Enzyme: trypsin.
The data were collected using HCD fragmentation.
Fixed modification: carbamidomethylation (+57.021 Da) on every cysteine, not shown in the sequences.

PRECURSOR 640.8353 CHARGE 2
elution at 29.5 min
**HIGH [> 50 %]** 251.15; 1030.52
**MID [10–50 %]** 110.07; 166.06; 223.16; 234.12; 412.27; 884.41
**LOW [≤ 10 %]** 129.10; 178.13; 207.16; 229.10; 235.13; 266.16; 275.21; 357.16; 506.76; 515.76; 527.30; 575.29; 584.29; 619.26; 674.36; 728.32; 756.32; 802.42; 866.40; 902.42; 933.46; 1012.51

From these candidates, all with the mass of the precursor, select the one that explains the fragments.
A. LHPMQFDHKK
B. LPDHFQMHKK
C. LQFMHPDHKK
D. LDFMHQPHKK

Which one? A, LHPMQFDHKK. A count of matched b and y ions gives 10 for A, 3 for B, 4 for C and 3 for D.

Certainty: near certain
Assignments:
  1030.52 y8
  251.15 b2
  223.16 a2
  110.07 imm. H
  412.27 y3
  756.32 internal PMQFDH
  515.76 y8^2
  1012.51 y8-18
  619.26 internal PMQFD
  266.16 internal HK
  584.29 y9^2
  933.46 y7
  129.10 y1-18
  575.29 y9-18^2
  275.21 y2
  506.76 y8-18^2
  357.16 internal PMQ
  674.36 y5
  527.30 y4
  802.42 y6
  229.10 internal PM